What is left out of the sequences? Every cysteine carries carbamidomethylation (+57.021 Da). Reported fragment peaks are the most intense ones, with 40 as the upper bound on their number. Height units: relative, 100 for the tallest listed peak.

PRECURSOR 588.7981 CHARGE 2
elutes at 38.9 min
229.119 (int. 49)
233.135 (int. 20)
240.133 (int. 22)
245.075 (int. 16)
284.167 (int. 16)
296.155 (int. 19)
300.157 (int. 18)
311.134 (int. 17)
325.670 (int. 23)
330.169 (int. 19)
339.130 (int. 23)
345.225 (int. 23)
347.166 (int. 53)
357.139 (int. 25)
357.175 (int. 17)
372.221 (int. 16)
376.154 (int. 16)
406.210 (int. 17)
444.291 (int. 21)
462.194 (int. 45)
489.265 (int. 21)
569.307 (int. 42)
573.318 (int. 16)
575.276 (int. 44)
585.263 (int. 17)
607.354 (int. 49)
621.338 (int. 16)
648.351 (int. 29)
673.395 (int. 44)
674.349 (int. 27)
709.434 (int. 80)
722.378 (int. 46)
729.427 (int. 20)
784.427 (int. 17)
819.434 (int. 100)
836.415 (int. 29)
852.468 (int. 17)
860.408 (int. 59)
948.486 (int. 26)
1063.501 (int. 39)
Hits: {"IDEPDYVGIR": "99%"}
Theoretical neutral mass: 1175.5823 Da; Explained intensity: 31%; Cleavages seen: 7 of 9; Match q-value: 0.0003
Annotated peaks: b2+ (229.119), a3+ (330.169), y3+ (345.225), y4+ (444.291), y5+ (607.354), y6+ (722.378), y7+ (819.434), y8+ (948.486), y9+ (1063.501)

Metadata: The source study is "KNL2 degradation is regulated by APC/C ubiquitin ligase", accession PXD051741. Sample species: Arabidopsis thaliana. For digestion, trypsin was used. Measured on maXis.